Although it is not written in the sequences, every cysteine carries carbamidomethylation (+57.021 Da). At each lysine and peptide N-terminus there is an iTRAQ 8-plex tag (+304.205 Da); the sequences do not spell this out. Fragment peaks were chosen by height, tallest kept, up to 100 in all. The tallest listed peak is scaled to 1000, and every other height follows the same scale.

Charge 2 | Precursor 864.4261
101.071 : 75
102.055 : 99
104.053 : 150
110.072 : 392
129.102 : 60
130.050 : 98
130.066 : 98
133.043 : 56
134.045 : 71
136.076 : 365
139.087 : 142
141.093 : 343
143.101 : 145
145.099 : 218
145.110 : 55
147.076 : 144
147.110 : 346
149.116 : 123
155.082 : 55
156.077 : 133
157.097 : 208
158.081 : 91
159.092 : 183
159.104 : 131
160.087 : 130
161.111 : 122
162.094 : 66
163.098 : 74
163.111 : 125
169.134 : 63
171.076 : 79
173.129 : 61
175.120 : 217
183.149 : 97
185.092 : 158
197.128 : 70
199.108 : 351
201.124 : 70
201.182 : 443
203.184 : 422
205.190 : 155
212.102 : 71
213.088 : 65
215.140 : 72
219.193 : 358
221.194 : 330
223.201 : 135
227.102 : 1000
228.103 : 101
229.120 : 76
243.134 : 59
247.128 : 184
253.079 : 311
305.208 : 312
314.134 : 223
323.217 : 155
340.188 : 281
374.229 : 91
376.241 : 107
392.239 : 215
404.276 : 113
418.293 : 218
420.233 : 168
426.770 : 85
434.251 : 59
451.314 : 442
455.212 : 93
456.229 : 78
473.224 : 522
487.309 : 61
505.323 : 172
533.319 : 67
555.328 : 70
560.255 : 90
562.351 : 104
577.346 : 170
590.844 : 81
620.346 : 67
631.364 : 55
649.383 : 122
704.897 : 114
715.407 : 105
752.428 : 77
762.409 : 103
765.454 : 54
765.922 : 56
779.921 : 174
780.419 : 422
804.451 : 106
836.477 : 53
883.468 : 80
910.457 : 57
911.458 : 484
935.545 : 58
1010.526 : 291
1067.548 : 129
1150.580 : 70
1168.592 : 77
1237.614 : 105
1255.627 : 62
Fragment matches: y1 +D 134.05 | y2 +L 247.13 | y4 +PE 473.22 | y5 +S 560.26 | b1 +S 392.24 | b2 +I 505.32 | b3 +G 562.35 | b4 +S 649.38 | b5 +M 780.42 | b6 +M 911.46 | b7 +V 1010.53 | b8 +G 1067.55 | b9 +T 1168.59 | b10 +S 1255.63 | y2-H2O 229.12 | y4-H2O 455.21 | b2-H2O 487.31 | b4-H2O 631.36 | b5-H2O 762.41 | b9-H2O 1150.58 | b10-H2O 1237.61 | a5 752.43 | a6 883.47 | internal SPE 314.13 | internal PEL 340.19 | E immonium 102.06 | M immonium 104.05
Likeliest peptide: SIGSMMVGTSPELD (0.99)
Theoretical neutral mass: 1726.8424 Da
Precursor mass error: -2.8 ppm
Intensity explained: 27%
Backbone bonds with an ion: 12 of 13
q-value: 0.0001
Source protein: Endoribonuclease-like protein (C7M84_000958, A0A423TV46)
Location: 296-309
Taxon: Penaeus vannamei
Observed mass: 1726.838 Da
Cleavage: one end was not made by the enzyme
Residues whose order the peaks leave open: P11-E12

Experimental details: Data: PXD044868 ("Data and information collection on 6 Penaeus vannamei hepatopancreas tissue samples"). The biological material was derived from Penaeus vannamei. Sample details: material: hepatopancreas; treatment: white spot syndrome virus infection; time: 12 h post infection. The digest was prepared with trypsin. The spectra were recorded on Q Exactive HF.